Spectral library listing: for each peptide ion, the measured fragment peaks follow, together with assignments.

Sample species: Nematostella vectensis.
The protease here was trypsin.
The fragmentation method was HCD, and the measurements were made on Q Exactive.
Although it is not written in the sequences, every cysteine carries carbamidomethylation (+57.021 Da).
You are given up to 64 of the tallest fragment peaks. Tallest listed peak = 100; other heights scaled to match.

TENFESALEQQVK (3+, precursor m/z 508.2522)
110.072 -> 37; 120.081 -> 82 imm F; 127.087 -> 23; 129.066 -> 11; 129.102 -> 83 y1-H2O
130.086 -> 32 y1-NH3; 136.076 -> 46; 142.123 -> 9; 143.118 -> 18; 147.113 -> 48 y1
155.082 -> 13; 157.133 -> 16; 159.091 -> 14; 169.134 -> 10; 171.113 -> 10
173.092 -> 18; 173.128 -> 24; 175.119 -> 35; 183.113 -> 10; 185.128 -> 20
187.144 -> 100; 197.128 -> 12; 201.123 -> 26; 210.026 -> 11; 215.139 -> 31
217.136 -> 9; 231.098 -> 9 b2; 233.165 -> 9; 243.133 -> 12; 279.134 -> 30
368.155 -> 11; 372.722 -> 15; 379.209 -> 22; 402.235 -> 12; 426.726 -> 25
432.256 -> 9; 454.303 -> 21; 460.268 -> 10; 485.275 -> 11 y4-NH3; 496.287 -> 10
502.302 -> 14 y4; 513.315 -> 14; 526.277 -> 55; 545.339 -> 10; 548.259 -> 16
587.344 -> 11; 588.312 -> 12; 613.330 -> 18 y5-H2O; 623.330 -> 29; 631.342 -> 38 y5
632.337 -> 17; 643.277 -> 12; 650.358 -> 14; 654.365 -> 16; 658.426 -> 9
719.353 -> 9; 726.391 -> 14; 744.424 -> 22 y6; 749.490 -> 11; 755.393 -> 14
756.374 -> 13; 866.440 -> 10; 902.490 -> 9 y8; 909.464 -> 10
How sure: almost certain

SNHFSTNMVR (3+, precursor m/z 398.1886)
84.045 -> 33; 84.081 -> 40; 86.097 -> 99; 87.056 -> 18 imm N; 88.040 -> 5
97.936 -> 13; 102.055 -> 22; 104.053 -> 24 imm M; 110.072 -> 100 imm H; 112.087 -> 4 imm R-NH3
120.081 -> 92 imm F; 129.102 -> 59; 130.065 -> 10; 130.086 -> 19; 131.081 -> 4
136.076 -> 46; 138.066 -> 4; 147.113 -> 25; 153.066 -> 10; 158.092 -> 4 y1-NH3
167.082 -> 19; 171.076 -> 4; 173.128 -> 4; 175.119 -> 67 y1; 183.113 -> 6
185.092 -> 8; 191.117 -> 4; 201.122 -> 17; 203.119 -> 5 y3++; 233.096 -> 5
237.134 -> 9; 243.113 -> 4; 246.180 -> 9; 253.146 -> 9; 255.608 -> 5
257.161 -> 7 y2-NH3; 261.090 -> 4; 273.126 -> 5; 274.187 -> 40 y2; 285.136 -> 5 int HF
304.161 -> 15; 321.130 -> 9 b3-H2O; 330.179 -> 4; 339.143 -> 21 b3; 341.686 -> 5
373.710 -> 11; 377.217 -> 5; 405.227 -> 37 y3; 409.230 -> 23; 433.203 -> 14
454.221 -> 10; 466.240 -> 10; 486.210 -> 11 b4; 502.243 -> 16 y4-NH3; 506.262 -> 12
519.271 -> 28 y4; 530.235 -> 4; 531.287 -> 15; 532.283 -> 10; 538.201 -> 4
581.264 -> 14; 595.274 -> 11; 603.287 -> 4 y5-NH3; 682.297 -> 5
How sure: almost certain

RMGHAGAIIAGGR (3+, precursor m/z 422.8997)
97.935 -> 5; 102.055 -> 28; 110.071 -> 55 imm H; 120.081 -> 26; 129.102 -> 58
130.086 -> 21; 136.076 -> 21; 147.113 -> 26; 157.133 -> 14; 158.092 -> 11 y1-NH3
173.129 -> 100; 175.119 -> 32 y1; 181.096 -> 5; 183.113 -> 10; 186.123 -> 14
199.108 -> 12; 199.180 -> 5; 201.123 -> 33; 209.092 -> 11; 215.647 -> 6
227.102 -> 14; 227.621 -> 40; 229.118 -> 10; 230.077 -> 22; 235.120 -> 8
241.618 -> 49 b4++; 248.160 -> 13; 277.136 -> 23 b5++; 289.161 -> 27 y3; 305.648 -> 85 b6++
327.169 -> 26; 341.166 -> 86 b7++; 343.169 -> 6 y4-NH3; 360.198 -> 71 y4; 370.195 -> 15
383.712 -> 32; 387.184 -> 5; 397.709 -> 17 b8++; 413.713 -> 20; 420.751 -> 28
426.731 -> 26; 463.250 -> 6; 469.276 -> 36; 473.282 -> 79 y5; 482.229 -> 23 b4
497.321 -> 5; 520.769 -> 10; 524.792 -> 32; 528.321 -> 13; 533.794 -> 5
568.772 -> 6; 569.269 -> 17; 577.782 -> 27; 586.368 -> 13 y6; 602.324 -> 6
653.327 -> 15 a7; 657.405 -> 5 y7; 681.323 -> 22 b7; 714.422 -> 14 y8; 726.387 -> 6
739.385 -> 11; 766.410 -> 11 a8; 794.406 -> 5 b8; 826.418 -> 23
How sure: almost certain

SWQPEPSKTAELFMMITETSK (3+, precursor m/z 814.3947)
173.129 -> 17; 183.149 -> 15; 185.164 -> 9; 186.088 -> 20; 187.087 -> 29
199.107 -> 15 int PE-CO; 201.123 -> 17; 203.119 -> 16; 212.103 -> 9; 216.098 -> 8
217.134 -> 17; 226.118 -> 23 int QP; 227.103 -> 15 int PE; 228.134 -> 14; 245.129 -> 16
246.124 -> 70 a2; 269.124 -> 20; 274.118 -> 100 b2; 283.140 -> 18 y5++; 313.185 -> 32 int PSK
335.193 -> 22 y3; 382.209 -> 30; 398.168 -> 16; 402.179 -> 32 b3; 416.177 -> 15
464.236 -> 21 y4; 535.310 -> 18; 539.283 -> 8 int PEPSK; 544.252 -> 14 y9++; 565.282 -> 44 y5
586.299 -> 79; 589.340 -> 22; 599.757 -> 17; 614.313 -> 9 int PSKTAE; 678.364 -> 52 y6
688.413 -> 25; 727.396 -> 17; 751.377 -> 16 b13++; 765.431 -> 21; 803.375 -> 21
809.406 -> 69 y7; 840.408 -> 16; 841.411 -> 16; 875.499 -> 17; 907.456 -> 75 y16++
940.444 -> 56 b8; 953.484 -> 21; 964.438 -> 17; 988.580 -> 16; 1006.493 -> 19
1013.509 -> 9; 1020.504 -> 77 y18++; 1046.530 -> 9; 1069.618 -> 29; 1076.022 -> 24 y19-NH3++
1087.516 -> 45 y9; 1093.549 -> 14; 1100.566 -> 19; 1200.591 -> 23 y10; 1241.595 -> 14 b11
1329.635 -> 15 y11; 1400.691 -> 15 y12; 1501.721 -> 15 b13; 1502.727 -> 17 b13 isotope
How sure: almost certain

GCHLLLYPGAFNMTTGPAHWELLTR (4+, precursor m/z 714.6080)
203.085 -> 57; 226.119 -> 55 int PGA; 232.075 -> 57; 278.153 -> 34; 303.112 -> 30
331.143 -> 59; 355.118 -> 23 b3; 363.116 -> 29; 466.781 -> 82; 468.200 -> 27 b4
477.761 -> 26 y7++; 486.292 -> 46; 561.806 -> 37 y9++; 566.975 -> 25; 567.317 -> 29
581.288 -> 44 b5; 590.320 -> 46 y10++; 631.378 -> 40 y5; 640.841 -> 48 y11++; 663.349 -> 36
667.001 -> 67 y18+++; 691.365 -> 100 y12++; 693.354 -> 33; 694.369 -> 66 b6; 696.373 -> 30
706.338 -> 91; 709.645 -> 34; 727.716 -> 42; 736.439 -> 52; 744.353 -> 33
751.397 -> 33; 752.168 -> 34; 752.419 -> 32; 756.885 -> 26 y13++; 757.389 -> 38 y13++ isotope
781.422 -> 27; 791.938 -> 57; 792.177 -> 75; 792.426 -> 42; 809.682 -> 28
809.927 -> 49; 813.910 -> 66 y14++; 817.458 -> 66 y6; 832.445 -> 33; 849.949 -> 30
857.431 -> 84 b7; 870.129 -> 26; 870.463 -> 51; 887.444 -> 28 y15++; 887.943 -> 40 y15++ isotope
907.828 -> 35; 923.462 -> 28; 932.559 -> 35; 933.503 -> 28; 945.505 -> 32
945.854 -> 32; 951.469 -> 27; 954.515 -> 43 y7; 991.515 -> 54; 999.999 -> 33 y18++
1082.549 -> 26 b10; 1091.069 -> 53; 1122.608 -> 31 y9; 1160.668 -> 35
How sure: almost certain

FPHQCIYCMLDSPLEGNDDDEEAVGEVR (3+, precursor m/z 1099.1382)
274.188 -> 29 y2; 292.079 -> 4 int CM; 297.156 -> 9; 315.166 -> 9; 339.140 -> 6
340.186 -> 22 int PLE; 410.242 -> 9; 455.145 -> 4 int YCM; 460.252 -> 73 y4; 512.283 -> 11
520.185 -> 5; 553.736 -> 4 b8++; 559.320 -> 29 y5; 619.256 -> 6 b9++; 630.358 -> 37 y6
654.817 -> 29; 733.306 -> 10 b11++; 759.400 -> 13 y7; 768.315 -> 5 b12-NH3++; 776.820 -> 6 b12++
783.359 -> 18 b6; 792.431 -> 10; 797.347 -> 10; 799.364 -> 5; 825.851 -> 5
861.455 -> 5; 863.383 -> 12 y16-H2O++; 872.386 -> 62 y16++; 879.451 -> 5; 888.445 -> 23 y8
915.899 -> 12 y17++; 946.412 -> 19; 947.430 -> 11; 1003.468 -> 23 y9; 1046.533 -> 20
1106.457 -> 22 b8; 1107.447 -> 12; 1118.504 -> 31 y10; 1177.658 -> 6; 1212.592 -> 29
1221.485 -> 10; 1222.473 -> 9; 1233.522 -> 32 y11; 1237.484 -> 19 b9; 1308.637 -> 22
1319.717 -> 15; 1347.566 -> 23 y12; 1350.581 -> 17 b10; 1387.551 -> 6 y13-NH3; 1404.587 -> 100 y13
1406.568 -> 11; 1465.602 -> 23 b11; 1472.742 -> 12; 1515.615 -> 14 y14-H2O; 1524.738 -> 33
1533.636 -> 39 y14; 1552.635 -> 42 b12; 1640.751 -> 10; 1646.713 -> 15 y15; 1647.753 -> 4
1743.752 -> 33 y16; 1769.800 -> 4; 1830.811 -> 5 y17; 1945.865 -> 5
How sure: almost certain